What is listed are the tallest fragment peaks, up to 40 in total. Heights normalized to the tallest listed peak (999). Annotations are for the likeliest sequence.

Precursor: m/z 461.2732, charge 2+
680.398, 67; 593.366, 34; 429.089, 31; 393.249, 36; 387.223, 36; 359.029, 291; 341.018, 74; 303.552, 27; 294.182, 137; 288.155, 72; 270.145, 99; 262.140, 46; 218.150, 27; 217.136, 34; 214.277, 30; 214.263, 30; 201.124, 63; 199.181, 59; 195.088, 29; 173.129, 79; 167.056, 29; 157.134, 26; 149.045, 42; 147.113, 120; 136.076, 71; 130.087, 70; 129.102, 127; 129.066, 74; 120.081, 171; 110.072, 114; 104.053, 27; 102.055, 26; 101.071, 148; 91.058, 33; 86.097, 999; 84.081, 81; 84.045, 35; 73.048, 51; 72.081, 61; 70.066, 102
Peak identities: 147.113 -> y1, 294.182 -> y2, 393.249 -> y3, 593.366 -> y5, 680.398 -> y6, 129.066 -> b2, 129.102 -> y1-H2O, 130.087 -> y1-NH3, 101.071 -> a2, 173.129 -> internal LS-CO, 201.124 -> internal LS, 270.145 -> internal LSS-H2O, 288.155 -> internal LSS, 387.223 -> internal SSLV, 72.081 -> imm(V), 84.081 -> imm(K-NH3), 86.097 -> imm(L/I), 120.081 -> imm(F)
Top hit: GALSSLVFK, almost certain, 99%
Modified residues: none
Calculated monoisotopic mass: 920.5331 Da
Precursor mass error: -1.4 ppm
Matched intensity: 67%
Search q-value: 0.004
Observed mass: 920.532 Da
Peptide ends: one end was not made by the enzyme

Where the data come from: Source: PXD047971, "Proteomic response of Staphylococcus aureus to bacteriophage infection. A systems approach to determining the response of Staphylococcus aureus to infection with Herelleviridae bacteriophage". Source species: Staphylococcus aureus. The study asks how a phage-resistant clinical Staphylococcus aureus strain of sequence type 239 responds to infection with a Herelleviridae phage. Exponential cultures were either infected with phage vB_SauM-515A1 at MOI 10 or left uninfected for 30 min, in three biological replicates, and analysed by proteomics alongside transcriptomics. Sample conditions: strain: SA191REV (sequence type 239); material: cells; medium: LB. The proteins were cleaved with trypsin. Instrument used: Q Exactive HF.